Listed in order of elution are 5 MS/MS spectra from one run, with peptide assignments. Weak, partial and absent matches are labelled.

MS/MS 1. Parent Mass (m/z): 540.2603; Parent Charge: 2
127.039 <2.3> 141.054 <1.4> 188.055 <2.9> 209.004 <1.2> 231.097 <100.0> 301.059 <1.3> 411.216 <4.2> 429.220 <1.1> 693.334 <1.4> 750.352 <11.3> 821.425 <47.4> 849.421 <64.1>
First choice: none found

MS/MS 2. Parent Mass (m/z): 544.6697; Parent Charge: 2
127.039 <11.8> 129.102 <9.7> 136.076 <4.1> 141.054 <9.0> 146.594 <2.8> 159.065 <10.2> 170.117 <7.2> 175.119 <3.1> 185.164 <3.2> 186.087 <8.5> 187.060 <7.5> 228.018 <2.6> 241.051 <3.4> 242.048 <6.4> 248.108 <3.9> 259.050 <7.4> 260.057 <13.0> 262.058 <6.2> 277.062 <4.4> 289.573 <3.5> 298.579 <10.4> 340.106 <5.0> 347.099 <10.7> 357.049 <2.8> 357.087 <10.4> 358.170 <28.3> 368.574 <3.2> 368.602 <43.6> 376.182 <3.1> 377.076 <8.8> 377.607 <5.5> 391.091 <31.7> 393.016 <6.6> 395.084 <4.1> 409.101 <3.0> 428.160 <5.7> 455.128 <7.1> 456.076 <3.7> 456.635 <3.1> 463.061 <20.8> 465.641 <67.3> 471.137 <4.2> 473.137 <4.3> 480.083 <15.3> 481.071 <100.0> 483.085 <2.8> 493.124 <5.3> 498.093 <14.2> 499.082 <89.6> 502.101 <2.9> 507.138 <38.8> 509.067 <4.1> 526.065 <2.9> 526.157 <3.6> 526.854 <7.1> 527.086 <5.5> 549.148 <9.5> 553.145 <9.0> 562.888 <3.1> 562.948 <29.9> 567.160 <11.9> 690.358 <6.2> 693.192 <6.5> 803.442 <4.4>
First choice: no reliable match

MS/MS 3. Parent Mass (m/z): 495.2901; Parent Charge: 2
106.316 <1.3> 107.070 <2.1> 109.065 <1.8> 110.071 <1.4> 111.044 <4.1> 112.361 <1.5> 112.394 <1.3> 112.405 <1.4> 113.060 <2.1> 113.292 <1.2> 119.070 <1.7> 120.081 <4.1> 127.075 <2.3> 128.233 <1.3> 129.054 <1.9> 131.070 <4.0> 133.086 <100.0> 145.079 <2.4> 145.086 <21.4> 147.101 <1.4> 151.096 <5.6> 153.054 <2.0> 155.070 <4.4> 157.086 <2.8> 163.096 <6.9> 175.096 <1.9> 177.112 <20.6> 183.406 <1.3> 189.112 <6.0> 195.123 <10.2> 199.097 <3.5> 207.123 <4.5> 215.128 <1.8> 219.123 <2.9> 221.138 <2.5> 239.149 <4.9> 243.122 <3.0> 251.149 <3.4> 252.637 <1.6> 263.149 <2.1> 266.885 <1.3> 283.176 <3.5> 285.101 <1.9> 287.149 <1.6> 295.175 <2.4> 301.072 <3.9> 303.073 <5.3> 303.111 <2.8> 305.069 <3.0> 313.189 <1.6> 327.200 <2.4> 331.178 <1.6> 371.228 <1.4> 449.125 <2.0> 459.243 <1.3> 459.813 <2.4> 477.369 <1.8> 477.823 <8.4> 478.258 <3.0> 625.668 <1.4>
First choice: not identified

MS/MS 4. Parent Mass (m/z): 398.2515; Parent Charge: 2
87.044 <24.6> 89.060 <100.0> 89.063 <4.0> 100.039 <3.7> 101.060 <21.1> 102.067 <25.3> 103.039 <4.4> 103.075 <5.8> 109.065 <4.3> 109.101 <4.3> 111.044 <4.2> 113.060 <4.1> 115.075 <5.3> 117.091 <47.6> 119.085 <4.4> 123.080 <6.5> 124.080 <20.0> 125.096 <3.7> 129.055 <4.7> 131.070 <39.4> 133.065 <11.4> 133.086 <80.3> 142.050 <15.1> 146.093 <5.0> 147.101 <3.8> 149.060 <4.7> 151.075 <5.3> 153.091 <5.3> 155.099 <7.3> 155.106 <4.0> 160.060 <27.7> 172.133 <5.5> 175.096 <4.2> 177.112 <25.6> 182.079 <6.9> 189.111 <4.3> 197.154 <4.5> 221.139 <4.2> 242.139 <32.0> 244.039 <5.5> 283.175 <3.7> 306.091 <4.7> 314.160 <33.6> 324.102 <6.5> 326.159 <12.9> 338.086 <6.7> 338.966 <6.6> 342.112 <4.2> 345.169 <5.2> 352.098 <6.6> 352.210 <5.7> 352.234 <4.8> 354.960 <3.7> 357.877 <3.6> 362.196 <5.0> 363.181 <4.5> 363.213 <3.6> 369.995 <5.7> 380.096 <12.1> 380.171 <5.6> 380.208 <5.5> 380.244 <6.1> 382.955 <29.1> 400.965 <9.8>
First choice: unidentified

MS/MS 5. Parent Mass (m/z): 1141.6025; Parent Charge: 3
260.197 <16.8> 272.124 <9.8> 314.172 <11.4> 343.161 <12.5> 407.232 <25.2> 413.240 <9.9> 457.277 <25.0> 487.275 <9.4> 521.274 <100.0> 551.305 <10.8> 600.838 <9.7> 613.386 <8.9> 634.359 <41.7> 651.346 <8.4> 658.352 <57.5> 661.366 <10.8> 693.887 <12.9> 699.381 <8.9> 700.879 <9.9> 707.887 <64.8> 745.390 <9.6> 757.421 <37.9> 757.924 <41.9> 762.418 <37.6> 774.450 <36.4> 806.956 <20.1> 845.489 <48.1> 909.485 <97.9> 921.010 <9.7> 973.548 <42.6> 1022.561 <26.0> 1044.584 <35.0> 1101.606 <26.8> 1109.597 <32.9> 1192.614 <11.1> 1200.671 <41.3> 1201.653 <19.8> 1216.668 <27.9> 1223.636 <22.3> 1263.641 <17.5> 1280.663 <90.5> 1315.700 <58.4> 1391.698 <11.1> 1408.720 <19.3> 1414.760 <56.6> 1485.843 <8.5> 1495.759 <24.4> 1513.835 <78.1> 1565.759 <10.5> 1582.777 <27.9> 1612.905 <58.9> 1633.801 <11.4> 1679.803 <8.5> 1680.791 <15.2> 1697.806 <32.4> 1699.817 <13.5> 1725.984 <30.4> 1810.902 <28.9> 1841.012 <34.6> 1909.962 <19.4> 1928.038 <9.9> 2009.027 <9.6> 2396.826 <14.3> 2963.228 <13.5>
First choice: YRLDLLAQAGVDVVVLDSSQGNSIFQINM[Oxidation]IK (prob. 0.99)
Modified residues: oxidation on M29 | Chemical formula: C151H248N40O48S | Protein: Inosine-5'-monophosphate dehydrogenase 2 (IMPDH2, P12268) | Location: 258-288
Matched peaks: y2 (260.197); y3 (407.232); y4 (521.274); y5 (634.359); y6 (762.418); y7 (909.485); y8 (1022.561); y9 (1109.597); y10 (1223.636); y11 (1280.663); y12 (1408.720); y13 (1495.759); y14 (1582.777); y15 (1697.806); y16 (1810.902); y17 (1909.962); y18 (2009.027); b5 (661.366); b6 (774.450); b7 (845.489); b8 (973.548); b8++ (487.275); b9 (1044.584); b10 (1101.606); b10++ (551.305); b11 (1200.671); b11++ (600.838); b12 (1315.700); b12++ (658.352); b13 (1414.760); b13++ (707.887); b14 (1513.835); b14++ (757.421); b15 (1612.905); b15++ (806.956); b16 (1725.984); b17 (1841.012); b17++ (921.010); b18 (1928.038); y4-CH4SO (457.277); y6-NH3 (745.390); y11-CH4SO (1216.668); y11-NH3 (1263.641); y12-NH3 (1391.698); y14-NH3 (1565.759); y15-H2O (1679.803); y15-NH3 (1680.791); b13-NH3++ (699.381); b23-NH3++ (1192.614); a14 (1485.843); int(GVD) (272.124); int(VDV) (314.172); int(AGVD) (343.161); int(DLLA) (413.240); b14++ M+1 (757.924)

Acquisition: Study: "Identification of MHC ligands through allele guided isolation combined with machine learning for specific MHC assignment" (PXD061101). Sample origin: Homo sapiens. The study tests how the acetonitrile concentration used to elute MHC class I ligands from C18 cartridges changes which ligands are recovered, including modified peptides and allele-specific ligands. Immunoprecipitated MHC eluates from one cell line lysate were split and eluted with 5%, 20%, 35%, 50% acetonitrile or a sequential mix. The data also support a new MHC class I ligand prediction algorithm. Sample details: strain: LP-1; material: cell line MHC class I immunopeptides; extract: 5% acetonitrile C18 elution. The protease used was trypsin. These are HCD spectra acquired on Q Exactive.